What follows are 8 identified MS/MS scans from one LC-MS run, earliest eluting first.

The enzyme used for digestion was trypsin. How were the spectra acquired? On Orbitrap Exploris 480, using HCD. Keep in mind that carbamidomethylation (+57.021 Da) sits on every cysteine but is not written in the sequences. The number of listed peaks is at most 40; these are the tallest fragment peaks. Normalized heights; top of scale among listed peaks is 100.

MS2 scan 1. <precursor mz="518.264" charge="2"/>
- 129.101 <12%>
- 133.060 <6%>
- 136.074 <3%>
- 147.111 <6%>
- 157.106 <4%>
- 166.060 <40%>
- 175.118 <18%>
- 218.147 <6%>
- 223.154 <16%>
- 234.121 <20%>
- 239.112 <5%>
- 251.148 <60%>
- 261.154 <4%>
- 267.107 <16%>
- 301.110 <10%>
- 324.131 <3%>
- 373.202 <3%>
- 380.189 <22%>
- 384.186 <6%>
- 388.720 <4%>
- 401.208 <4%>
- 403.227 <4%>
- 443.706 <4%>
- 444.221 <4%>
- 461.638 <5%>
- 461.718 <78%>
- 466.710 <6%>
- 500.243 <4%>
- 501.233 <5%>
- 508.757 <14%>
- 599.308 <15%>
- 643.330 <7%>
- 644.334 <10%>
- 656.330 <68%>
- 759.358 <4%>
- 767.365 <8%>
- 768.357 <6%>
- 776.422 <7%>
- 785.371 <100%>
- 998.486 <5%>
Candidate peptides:
* IHEGPTPER 0.99
Ion assignments: 175.118 is y1, 401.208 is y3, 599.308 is y5, 656.330 is y6, 785.371 is y7, 461.718 is y8++, 251.148 is b2, 380.189 is b3, 157.106 is y1-H2O, 384.186 is y3-NH3, 767.365 is y7-H2O, 223.154 is a2, 239.112 is int. HE-CO, 267.107 is int. HE

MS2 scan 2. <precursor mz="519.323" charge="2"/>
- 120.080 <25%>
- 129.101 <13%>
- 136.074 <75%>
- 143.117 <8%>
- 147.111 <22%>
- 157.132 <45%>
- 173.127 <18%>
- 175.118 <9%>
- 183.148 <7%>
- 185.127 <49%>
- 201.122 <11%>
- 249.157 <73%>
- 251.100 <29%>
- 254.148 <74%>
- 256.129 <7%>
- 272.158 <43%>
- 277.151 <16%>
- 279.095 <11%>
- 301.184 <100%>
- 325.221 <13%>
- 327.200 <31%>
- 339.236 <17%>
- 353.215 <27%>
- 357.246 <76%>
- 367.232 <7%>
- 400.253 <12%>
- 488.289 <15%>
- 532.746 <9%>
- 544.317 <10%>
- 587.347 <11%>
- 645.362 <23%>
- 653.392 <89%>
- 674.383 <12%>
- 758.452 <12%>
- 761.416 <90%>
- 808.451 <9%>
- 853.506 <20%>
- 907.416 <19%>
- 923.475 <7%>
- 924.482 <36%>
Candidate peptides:
* LASLPGVVPGK 0.99
Ion assignments: 147.111 is y1, 301.184 is y3, 400.253 is y4, 653.392 is y7, 327.200 is y7++, 853.506 is y9, 185.127 is b2, 272.158 is b3, 129.101 is y1-H2O, 254.148 is b3-H2O, 367.232 is b4-H2O, 157.132 is a2, 173.127 is int. SL-CO, 201.122 is int. SL, 353.215 is int. PGVV

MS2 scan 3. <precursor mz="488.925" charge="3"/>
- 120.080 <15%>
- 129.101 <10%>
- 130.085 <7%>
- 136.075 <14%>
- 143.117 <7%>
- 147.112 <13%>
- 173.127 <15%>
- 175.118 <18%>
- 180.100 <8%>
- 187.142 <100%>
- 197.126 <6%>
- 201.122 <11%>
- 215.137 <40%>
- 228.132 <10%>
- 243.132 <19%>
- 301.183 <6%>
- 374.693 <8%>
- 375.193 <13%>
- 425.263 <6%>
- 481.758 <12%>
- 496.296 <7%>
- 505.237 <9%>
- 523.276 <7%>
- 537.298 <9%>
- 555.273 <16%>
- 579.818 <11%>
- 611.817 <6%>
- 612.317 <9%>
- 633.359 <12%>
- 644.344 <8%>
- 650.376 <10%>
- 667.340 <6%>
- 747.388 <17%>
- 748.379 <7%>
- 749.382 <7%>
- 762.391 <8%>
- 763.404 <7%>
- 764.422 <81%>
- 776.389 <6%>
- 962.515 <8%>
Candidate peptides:
* LEIM(ox)SIEHALHR 0.99
Ion assignments: 175.118 is y1, 425.263 is y3, 496.296 is y4, 633.359 is y5, 762.391 is y6, 962.515 is y8, 481.758 is y8++, 555.273 is y9++, 611.817 is y10++, 243.132 is b2, 523.276 is y9-CH4SO++, 579.818 is y10-CH4SO++, 667.340 is y11-H2O++, 215.137 is a2

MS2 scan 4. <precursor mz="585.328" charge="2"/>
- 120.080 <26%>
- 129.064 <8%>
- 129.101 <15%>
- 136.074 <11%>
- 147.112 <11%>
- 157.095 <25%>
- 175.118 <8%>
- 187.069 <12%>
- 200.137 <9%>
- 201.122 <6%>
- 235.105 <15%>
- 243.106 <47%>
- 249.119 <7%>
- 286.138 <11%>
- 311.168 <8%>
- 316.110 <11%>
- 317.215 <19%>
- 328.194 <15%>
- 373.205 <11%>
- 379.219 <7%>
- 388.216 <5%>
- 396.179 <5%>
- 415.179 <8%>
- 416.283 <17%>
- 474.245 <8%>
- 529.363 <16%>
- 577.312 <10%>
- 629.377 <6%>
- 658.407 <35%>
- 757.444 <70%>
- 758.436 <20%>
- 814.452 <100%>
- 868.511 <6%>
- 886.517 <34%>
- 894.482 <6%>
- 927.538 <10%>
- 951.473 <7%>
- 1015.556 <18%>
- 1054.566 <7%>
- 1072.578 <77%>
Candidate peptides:
* AGNIGPMLAVAR 0.90
Ion assignments: 175.118 is y1, 379.219 is y7++, 814.452 is y8, 927.538 is y9, 129.064 is b2, 243.106 is b3, 328.194 is y3-NH3, 396.179 is b5-NH3

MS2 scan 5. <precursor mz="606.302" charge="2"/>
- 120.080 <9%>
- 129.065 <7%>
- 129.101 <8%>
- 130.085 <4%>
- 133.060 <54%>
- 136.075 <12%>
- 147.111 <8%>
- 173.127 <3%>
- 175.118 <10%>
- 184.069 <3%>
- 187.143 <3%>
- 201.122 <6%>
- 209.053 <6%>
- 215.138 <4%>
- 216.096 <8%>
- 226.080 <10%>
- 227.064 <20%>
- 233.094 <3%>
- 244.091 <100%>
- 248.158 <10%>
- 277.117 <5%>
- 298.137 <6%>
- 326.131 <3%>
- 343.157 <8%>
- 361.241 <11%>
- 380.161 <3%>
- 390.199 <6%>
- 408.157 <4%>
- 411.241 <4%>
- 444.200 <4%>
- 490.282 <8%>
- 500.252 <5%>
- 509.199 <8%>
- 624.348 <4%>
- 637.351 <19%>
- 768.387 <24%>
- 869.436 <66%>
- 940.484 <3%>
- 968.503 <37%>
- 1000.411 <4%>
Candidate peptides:
* DQVTMFELTK 0.99
Ion assignments: 147.111 is y1, 248.158 is y2, 361.241 is y3, 490.282 is y4, 637.351 is y5, 768.387 is y6, 869.436 is y7, 968.503 is y8, 244.091 is b2, 343.157 is b3, 444.200 is b4, 129.101 is y1-H2O, 130.085 is y1-NH3, 226.080 is b2-H2O, 227.064 is b2-NH3, 326.131 is b3-NH3, 216.096 is a2, 173.127 is int. VT-CO, 187.143 is int. LT-CO, 201.122 is int. VT, 215.138 is int. LT, 233.094 is int. TM, 277.117 is int. FE, 380.161 is int. TMF, 390.199 is int. FEL, 408.157 is int. MFE, 509.199 is int. TMFE, 120.080 is imm(F)

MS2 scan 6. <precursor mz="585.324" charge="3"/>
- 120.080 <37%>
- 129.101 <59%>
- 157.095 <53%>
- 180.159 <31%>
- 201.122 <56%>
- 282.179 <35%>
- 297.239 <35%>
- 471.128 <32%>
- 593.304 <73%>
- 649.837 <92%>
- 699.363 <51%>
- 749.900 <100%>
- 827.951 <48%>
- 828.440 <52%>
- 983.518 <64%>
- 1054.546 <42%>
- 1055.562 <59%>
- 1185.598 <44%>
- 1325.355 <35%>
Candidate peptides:
* VGVTVLMATHDTGLIAR 0.90
Ion assignments: 983.518 is y9, 1054.546 is y10, 1185.598 is y11, 593.304 is y11++, 649.837 is y12++, 699.363 is y13++, 749.900 is y14++, 827.951 is y16++, 157.095 is b2, 129.101 is a2, 201.122 is int. VT

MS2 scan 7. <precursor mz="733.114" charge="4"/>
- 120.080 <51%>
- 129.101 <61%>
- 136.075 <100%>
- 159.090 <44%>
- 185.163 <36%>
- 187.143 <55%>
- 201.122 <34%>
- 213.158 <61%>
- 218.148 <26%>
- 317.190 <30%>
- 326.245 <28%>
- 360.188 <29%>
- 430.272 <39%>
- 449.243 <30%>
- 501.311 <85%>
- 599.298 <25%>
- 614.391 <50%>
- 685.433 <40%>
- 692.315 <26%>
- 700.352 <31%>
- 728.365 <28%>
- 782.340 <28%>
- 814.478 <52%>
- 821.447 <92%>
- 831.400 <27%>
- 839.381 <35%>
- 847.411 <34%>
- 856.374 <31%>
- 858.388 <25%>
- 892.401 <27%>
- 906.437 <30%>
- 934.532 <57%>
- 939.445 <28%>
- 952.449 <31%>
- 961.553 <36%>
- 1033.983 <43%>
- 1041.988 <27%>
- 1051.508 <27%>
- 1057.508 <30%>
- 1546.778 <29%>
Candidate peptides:
* LTYAVGKDPDHAFDHDWFEAIALAAR 0.90
Ion assignments: 317.190 is y3, 430.272 is y4, 501.311 is y5, 614.391 is y6, 685.433 is y7, 814.478 is y8, 961.553 is y9, 700.352 is y12++, 831.400 is y14++, 939.445 is y25+++, 449.243 is b4, 599.298 is b11++, 360.188 is b3-H2O, 187.143 is a2, 120.080 is imm(F), 136.075 is imm(Y), 159.090 is imm(W)

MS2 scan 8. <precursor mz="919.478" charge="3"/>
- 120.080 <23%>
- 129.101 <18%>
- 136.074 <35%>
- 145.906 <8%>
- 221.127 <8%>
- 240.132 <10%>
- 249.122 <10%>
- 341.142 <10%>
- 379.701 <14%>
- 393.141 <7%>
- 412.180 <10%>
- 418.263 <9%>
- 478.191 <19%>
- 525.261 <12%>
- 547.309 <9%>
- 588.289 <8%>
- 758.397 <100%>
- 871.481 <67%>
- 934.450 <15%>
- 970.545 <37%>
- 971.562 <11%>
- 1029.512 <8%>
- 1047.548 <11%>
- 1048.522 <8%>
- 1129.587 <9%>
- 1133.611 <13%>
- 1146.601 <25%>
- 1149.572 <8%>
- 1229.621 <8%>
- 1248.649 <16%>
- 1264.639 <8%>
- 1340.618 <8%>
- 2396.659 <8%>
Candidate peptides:
* EKYGLDVELVTFNDYVLPNEALSK 0.90
Ion assignments: 418.263 is y4, 547.309 is y5, 758.397 is y7, 379.701 is y7++, 871.481 is y8, 970.545 is y9, 1133.611 is y10, 1248.649 is y11, 934.450 is b8, 1047.548 is b9, 1146.601 is b10, 1048.522 is b18++, 129.101 is y1-H2O, 240.132 is b2-H2O, 1029.512 is b9-H2O, 1129.587 is b10-NH3, 1229.621 is b11-H2O, 221.127 is int. TF-CO, 249.122 is int. TF, 341.142 is int. PNE, 412.180 is int. PNEA, 478.191 is int. TFND, 525.261 is int. PNEAL, 120.080 is imm(F), 136.074 is imm(Y)